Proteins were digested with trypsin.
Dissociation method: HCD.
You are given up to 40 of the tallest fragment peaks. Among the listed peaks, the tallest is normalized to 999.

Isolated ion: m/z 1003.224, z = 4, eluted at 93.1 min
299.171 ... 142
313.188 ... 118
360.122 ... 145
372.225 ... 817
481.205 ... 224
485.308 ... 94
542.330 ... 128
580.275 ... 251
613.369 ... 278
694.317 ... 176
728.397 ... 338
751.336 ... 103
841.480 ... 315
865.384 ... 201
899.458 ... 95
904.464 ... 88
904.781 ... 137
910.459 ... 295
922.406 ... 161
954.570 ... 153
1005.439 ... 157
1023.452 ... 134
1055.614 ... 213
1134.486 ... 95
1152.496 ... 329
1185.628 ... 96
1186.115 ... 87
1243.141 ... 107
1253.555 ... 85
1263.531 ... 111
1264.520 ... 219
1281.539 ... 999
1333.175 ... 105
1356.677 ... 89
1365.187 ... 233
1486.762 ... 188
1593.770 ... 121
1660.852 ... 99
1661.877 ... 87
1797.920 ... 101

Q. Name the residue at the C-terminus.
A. Lysine, i.e. K.

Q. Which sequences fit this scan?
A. [Acetyl]-ATEHVNGNGTEEPM[Oxidation]DTTSAVIHSENFQTLLDAGLPQK (prob. 99%)

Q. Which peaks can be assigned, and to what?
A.
- int. PM[Oxidation]D, 360.122
- y(3), 372.225
- b(4), 481.205
- y(4), 485.308
- y(5), 542.330
- b(5), 580.275
- y(6), 613.369
- b(6), 694.317
- y(7), 728.397
- b(7), 751.336
- y(8), 841.480
- b(8), 865.384
- y(16)(2+), 899.458
- y(25)(3+), 910.459
- b(9), 922.406
- y(9), 954.570
- b(10)-18, 1005.439
- b(10), 1023.452
- y(10), 1055.614
- b(11)-18, 1134.486
- b(11), 1152.496
- y(22)(2+), 1185.628
- y(23)(2+), 1243.141
- b(12)-18, 1263.531
- b(12)-17, 1264.520
- b(12), 1281.539
- y(25)-64(2+), 1333.175
- y(25)-17(2+), 1356.677
- y(25)(2+), 1365.187
- y(15), 1660.852
- y(16), 1797.920

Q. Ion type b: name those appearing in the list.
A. b4, b5, b6, b7, b8, b9, b10, b11 and b12.

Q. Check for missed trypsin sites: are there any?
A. None were missed.